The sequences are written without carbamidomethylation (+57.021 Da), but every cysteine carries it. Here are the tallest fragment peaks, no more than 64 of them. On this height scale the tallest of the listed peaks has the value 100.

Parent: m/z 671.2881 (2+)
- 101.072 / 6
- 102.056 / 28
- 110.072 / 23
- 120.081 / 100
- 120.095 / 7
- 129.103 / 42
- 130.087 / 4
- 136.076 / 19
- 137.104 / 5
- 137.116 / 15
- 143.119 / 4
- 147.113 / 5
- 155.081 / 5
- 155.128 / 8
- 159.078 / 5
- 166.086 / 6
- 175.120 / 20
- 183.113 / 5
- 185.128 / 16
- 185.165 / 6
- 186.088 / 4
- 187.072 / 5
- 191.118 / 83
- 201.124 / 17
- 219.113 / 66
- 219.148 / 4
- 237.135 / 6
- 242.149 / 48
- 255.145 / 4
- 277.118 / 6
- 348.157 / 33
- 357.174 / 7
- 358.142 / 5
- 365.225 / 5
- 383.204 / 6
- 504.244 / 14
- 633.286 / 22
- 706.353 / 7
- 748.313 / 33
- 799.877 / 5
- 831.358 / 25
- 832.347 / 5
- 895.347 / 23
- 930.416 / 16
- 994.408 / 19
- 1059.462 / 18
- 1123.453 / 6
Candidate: AFEVM(ox)DEFDGR(+10)
Reliability: firm, 99%
Also possible: -
PTMs: oxidation on M5 and a heavy SILAC label on R11
Monoisotopic mass: 1340.5582 Da
Precursor error: +2.5 ppm
Matched intensity: 65%
Backbone bonds with an ion: 9 of 10
Order taken from the database: A1-F2
Annotation: 102.056 immonium E | 120.081 immonium F | 185.128 y1 | 191.118 a2 | 219.113 b2 | 242.149 y2 | 277.118 internal FE | 348.157 b3 | 357.174 y3 | 504.244 y4 | 633.286 y5 | 748.313 y6 | 895.347 y7 | 930.416 y8-CH4SO | 994.408 y8 | 1059.462 y9-CH4SO | 1123.453 y9

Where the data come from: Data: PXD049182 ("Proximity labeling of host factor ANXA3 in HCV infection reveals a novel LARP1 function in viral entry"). Recorded for this sample: organism: Homo sapiens; hepatitis C virus; strain: Huh7.5; material: cell lysate streptavidin pull-down; extract: biotinylated proteins, streptavidin enrichment, in-gel trypsin digest. Digestion: trypsin. Note that the data were acquired on Q Exactive with HCD fragmentation.